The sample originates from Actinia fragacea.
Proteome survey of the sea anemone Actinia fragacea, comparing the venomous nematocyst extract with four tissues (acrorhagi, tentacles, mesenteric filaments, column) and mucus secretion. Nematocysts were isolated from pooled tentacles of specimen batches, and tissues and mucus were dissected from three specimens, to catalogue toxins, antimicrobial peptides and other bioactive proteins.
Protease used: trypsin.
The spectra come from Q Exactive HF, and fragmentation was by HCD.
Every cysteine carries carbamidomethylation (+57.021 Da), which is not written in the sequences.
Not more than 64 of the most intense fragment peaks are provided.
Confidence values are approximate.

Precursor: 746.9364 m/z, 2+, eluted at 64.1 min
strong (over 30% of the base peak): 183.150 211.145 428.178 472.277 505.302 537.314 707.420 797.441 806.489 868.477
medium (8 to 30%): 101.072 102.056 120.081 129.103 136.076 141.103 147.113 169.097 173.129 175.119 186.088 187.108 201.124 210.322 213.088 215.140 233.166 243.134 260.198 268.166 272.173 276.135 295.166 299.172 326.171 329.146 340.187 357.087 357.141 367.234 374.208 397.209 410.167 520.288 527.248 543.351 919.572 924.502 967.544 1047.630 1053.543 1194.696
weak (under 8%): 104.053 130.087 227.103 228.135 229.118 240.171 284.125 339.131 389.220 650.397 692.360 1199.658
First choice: LGQFQLVGIPPAPR 99%
PTMs: none | Chemical formula: C70H113N19O17 | Precursor error: +1.4 ppm | Matched intensity: 33% | Bonds covered: 9 of 13 | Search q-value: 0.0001 | Measured neutral mass: 1491.858 Da | Stretches of unproven order: L1-Q3, P10-A12
Fragment ions:
537.314 → y5
707.420 → y7
806.489 → y8
268.166 → GIP internal
299.172 → b3
101.072 → Q immonium
919.572 → y9
120.081 → F immonium
1047.630 → y10
1194.696 → y11
367.234 → VGIP internal
520.288 → y5-NH3
272.173 → y2
175.119 → y1
389.220 → FQL internal
650.397 → y6